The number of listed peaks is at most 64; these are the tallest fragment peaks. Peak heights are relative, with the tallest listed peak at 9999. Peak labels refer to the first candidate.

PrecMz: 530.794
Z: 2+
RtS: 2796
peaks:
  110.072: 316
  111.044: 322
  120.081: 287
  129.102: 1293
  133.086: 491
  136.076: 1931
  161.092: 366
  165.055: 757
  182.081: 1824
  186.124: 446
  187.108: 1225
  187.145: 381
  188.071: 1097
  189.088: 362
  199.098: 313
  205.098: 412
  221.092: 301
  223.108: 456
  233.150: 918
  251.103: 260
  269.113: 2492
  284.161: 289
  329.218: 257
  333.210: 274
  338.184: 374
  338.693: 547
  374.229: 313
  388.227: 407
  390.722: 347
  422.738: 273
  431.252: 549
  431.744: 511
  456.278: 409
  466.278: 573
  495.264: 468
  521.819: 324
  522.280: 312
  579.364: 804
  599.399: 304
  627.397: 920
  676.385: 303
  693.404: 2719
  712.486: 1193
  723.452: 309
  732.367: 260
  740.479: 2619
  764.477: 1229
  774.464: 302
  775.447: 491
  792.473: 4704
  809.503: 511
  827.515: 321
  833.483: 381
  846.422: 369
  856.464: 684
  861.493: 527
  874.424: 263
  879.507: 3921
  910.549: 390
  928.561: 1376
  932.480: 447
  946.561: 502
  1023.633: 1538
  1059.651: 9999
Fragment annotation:
182.081  y1
269.113  y2
732.367  y6
932.480  y8
329.218  b3
466.278  b4
579.364  b5
693.404  b6
792.473  b7
879.507  b8
251.103  y2-H2O
676.385  b6-NH3
338.693  b6-NH3^2
774.464  b7-H2O
775.447  b7-NH3
388.227  b7-NH3^2
861.493  b8-H2O
431.252  b8-H2O^2
431.744  b8-NH3^2
764.477  a7
522.280  parent-NH3^2
187.108  int. VS
338.184  int. TVH
110.072  imm(H)
136.076  imm(Y)
Proposed sequence: KTVHLNVSY (secure, 99%)
Modified residues: none
Matched intensity: 46%
Protein: Sialic acid-binding Ig-like lectin 9 (SIGLEC9, Q9Y336)
Protein positions: 226-234
Species: Homo sapiens
Neutral mass: 1059.573 Da

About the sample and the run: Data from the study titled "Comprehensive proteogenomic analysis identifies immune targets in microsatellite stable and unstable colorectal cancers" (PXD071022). Sample source (organism): Homo sapiens. Sample conditions: material: primary tumor tissue (colon); clinical group: colorectal adenocarcinoma; extract: HLA class I peptides (W6/32 immunoprecipitation). The workflow contained no protease digestion step. Measurements were performed with Orbitrap Ascend as the instrument.